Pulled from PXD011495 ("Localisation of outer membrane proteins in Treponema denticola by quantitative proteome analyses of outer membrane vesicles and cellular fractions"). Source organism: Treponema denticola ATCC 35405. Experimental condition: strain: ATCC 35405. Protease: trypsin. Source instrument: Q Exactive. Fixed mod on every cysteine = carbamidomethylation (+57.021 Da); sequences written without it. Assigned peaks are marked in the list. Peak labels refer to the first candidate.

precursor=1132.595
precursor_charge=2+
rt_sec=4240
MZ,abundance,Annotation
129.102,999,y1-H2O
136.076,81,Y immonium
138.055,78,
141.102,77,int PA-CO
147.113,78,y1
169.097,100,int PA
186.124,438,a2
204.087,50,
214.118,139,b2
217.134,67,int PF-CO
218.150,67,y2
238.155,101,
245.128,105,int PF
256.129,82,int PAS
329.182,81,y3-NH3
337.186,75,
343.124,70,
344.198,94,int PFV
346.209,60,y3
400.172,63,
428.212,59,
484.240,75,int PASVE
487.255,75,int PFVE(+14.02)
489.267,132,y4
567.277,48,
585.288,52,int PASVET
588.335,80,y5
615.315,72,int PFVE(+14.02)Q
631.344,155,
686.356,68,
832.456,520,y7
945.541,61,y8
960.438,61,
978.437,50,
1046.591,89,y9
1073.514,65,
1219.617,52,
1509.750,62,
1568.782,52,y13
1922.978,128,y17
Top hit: NVKPASVETYETLPFVE(+14.02)QAK (fairly confident)
Molecular formula: C103H162N24O33
Matched intensity: 78%
Bonds covered: 11 of 19
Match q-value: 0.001
From protein: Glycine reductase complex proprotein GrdE2 (grdE-2, Q73KU7)
Protein positions: 171-190
Measured neutral mass: 2263.175 Da